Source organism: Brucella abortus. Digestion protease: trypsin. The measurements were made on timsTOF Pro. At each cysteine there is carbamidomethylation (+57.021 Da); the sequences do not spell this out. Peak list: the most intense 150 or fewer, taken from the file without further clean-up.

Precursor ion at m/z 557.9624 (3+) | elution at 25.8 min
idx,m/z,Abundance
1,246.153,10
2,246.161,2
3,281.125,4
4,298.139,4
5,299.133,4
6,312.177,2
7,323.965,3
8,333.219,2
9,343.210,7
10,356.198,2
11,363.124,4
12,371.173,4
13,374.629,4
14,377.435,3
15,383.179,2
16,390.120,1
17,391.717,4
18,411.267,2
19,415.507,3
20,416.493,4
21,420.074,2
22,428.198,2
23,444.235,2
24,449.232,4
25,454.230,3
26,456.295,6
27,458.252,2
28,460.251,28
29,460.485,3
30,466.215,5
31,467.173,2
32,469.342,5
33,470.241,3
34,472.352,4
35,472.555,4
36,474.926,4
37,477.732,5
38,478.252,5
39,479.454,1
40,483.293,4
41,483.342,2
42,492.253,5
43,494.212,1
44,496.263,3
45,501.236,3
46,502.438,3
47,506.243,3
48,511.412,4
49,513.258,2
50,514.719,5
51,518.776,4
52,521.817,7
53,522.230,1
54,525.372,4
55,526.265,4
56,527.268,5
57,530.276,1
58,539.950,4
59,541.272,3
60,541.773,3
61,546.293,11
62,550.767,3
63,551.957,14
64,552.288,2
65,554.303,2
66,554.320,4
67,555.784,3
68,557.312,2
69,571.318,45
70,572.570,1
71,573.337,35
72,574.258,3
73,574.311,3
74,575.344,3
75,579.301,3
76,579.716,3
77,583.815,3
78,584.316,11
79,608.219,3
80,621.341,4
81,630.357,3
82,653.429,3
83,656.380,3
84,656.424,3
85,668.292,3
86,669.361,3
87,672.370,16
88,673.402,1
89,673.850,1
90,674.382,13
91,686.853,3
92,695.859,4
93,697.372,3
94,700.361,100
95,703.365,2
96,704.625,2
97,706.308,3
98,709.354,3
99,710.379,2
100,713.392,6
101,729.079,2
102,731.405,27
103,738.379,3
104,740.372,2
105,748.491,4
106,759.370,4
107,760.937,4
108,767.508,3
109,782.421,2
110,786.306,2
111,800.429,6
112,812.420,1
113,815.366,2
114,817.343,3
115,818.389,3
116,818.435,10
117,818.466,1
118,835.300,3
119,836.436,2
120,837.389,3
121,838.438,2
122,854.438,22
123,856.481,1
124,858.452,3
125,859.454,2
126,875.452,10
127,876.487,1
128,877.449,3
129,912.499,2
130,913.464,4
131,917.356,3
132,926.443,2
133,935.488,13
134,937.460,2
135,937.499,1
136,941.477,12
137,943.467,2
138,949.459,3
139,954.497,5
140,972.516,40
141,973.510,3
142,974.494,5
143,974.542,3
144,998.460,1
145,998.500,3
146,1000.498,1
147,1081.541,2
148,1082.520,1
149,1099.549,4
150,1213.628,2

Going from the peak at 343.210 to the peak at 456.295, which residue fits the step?
A gap of 113.085 fits leucine or isoleucine (L/I), residue mass 113.084.

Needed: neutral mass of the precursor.
It comes to 1670.865 Da, via (m/z − 1.00728) × 3.

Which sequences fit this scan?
{"RVSLDEPGSGTIVDAR": "99%"}

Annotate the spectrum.
b(6) (700.361) | b(5) (571.318) | y(10) (972.516) | y(5) (573.337) | y(4) (460.251) | y(7) (731.405) | b(8) (854.438) | a(6) (672.370) | parent-H2O+++ (551.957) | y(6) (674.382) | b(9) (941.477) | y(8) (818.435) | y(2) (246.153) | y(9) (875.452) | b(3) (343.210) | y(7)-H2O (713.392) | y(8)-H2O (800.429) | b(4) (456.295) | y(10)-H2O (954.497) | y(10)-NH3++ (478.252) | int. PGSG (299.133) | b(11) (1099.549) | b(11)-H2O++ iso1 (541.773) | y(6)-H2O (656.380) | b(10) (998.500) | b(11)-H2O++ (541.272) | b(8)-H2O (836.436) | b(15)-H2O++ (740.372) | b(5)-NH3 (554.303) | parent-H2O+++ iso1 (552.288) | b(11)-H2O (1081.541) | b(11)-NH3 (1082.520)

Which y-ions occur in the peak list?
y2, y4, y5, y6, y7, y8, y9 and y10.

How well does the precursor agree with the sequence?
Referenced to the computed m/z of 557.9602, the error is +3.9 ppm.